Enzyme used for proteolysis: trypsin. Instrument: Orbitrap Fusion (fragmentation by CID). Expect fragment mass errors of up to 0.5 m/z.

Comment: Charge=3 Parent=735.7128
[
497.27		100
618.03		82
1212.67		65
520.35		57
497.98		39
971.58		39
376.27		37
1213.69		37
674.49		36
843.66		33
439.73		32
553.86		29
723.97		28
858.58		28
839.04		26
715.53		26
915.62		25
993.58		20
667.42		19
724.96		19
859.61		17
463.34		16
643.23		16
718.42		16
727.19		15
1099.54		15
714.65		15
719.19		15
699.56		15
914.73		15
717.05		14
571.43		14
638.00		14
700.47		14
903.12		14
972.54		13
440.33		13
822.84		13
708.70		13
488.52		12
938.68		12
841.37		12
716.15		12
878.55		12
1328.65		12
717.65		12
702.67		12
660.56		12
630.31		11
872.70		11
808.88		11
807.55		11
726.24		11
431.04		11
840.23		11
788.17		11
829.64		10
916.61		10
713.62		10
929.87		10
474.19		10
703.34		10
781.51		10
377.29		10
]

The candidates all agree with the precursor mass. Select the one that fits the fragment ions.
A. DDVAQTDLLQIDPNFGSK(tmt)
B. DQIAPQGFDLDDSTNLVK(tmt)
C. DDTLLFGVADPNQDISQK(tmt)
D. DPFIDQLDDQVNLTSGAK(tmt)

A; DDVAQTDLLQIDPNFGSK(tmt).

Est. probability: 99%
Ions assigned: 497.27 (y7²⁺) | 618.03 (y9²⁺) | 1212.67 (b11) | 520.35 (y3) | 971.58 (b9) | 376.27 (y1) | 1213.69 (b11 13C) | 674.49 (y10²⁺) | 843.66 (b15²⁺) | 439.73 (y6²⁺) | 553.86 (y8²⁺) | 839.04 (y13²⁺) | 915.62 (b17²⁺) | 993.58 (y7) | 667.42 (y4) | 463.34 (y2) | 1099.54 (b10) | 903.12 (y14²⁺) | 972.54 (b9 13C) | 938.68 (y15²⁺) | 841.37 (b8-NH3) | 878.55 (y6) | 630.31 (b6) | 781.51 (y5) | 377.29 (y1 13C)